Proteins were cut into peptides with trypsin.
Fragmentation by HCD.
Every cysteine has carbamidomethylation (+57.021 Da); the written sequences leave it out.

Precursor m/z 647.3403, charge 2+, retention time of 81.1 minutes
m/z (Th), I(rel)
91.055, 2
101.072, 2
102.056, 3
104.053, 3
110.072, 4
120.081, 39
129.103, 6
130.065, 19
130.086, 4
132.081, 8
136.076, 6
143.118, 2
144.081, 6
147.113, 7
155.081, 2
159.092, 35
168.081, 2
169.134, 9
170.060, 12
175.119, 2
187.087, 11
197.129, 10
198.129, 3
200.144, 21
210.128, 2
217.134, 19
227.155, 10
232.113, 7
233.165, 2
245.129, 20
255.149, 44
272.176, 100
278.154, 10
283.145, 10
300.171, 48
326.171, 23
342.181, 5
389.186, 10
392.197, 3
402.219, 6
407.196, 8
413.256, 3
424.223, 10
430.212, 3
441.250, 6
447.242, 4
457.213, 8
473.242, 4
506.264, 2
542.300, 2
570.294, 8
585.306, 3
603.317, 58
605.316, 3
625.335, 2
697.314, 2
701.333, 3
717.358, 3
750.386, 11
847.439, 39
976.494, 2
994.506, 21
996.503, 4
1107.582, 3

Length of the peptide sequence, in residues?
10 residues in total.

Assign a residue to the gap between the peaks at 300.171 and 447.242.
The distance between the peaks is 147.071, which fits the residue mass of phenylalanine (F), 147.068.

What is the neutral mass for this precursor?
Evaluating 2 × (m/z − 1.00728) gives 1292.666 Da.

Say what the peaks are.
y1 = 147.11 | y2 = 278.15 | y3 = 407.20 | y4 = 506.26 | y5 = 603.32 | y6 = 750.39 | y7 = 847.44 | y7^2 = 424.22 | y8 = 994.51 | y9 = 1107.58 | b2 = 300.17 | b3 = 447.24 | y1-H2O = 129.10 | y1-NH3 = 130.09 | y3-H2O = 389.19 | y5-H2O = 585.31 | y8-H2O = 976.49 | a2 = 272.18 | int. PV-CO = 169.13 | int. PV = 197.13 | int. FP-CO = 217.13 | int. FP = 245.13 | int. PVE = 326.17 | int. PFP = 342.18 | int. FPF = 392.20 | int. PFPV = 441.25 | int. PVEM = 457.21 | int. FPVE = 473.24 | int. PFPVE = 570.29 | int. PFPVEM = 701.33 | immonium E = 102.06 | immonium M = 104.05 | immonium F = 120.08 | immonium W = 159.09

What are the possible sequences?
WLFPFPVEMK
Match probability: 0.99

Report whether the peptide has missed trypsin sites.
Zero missed sites.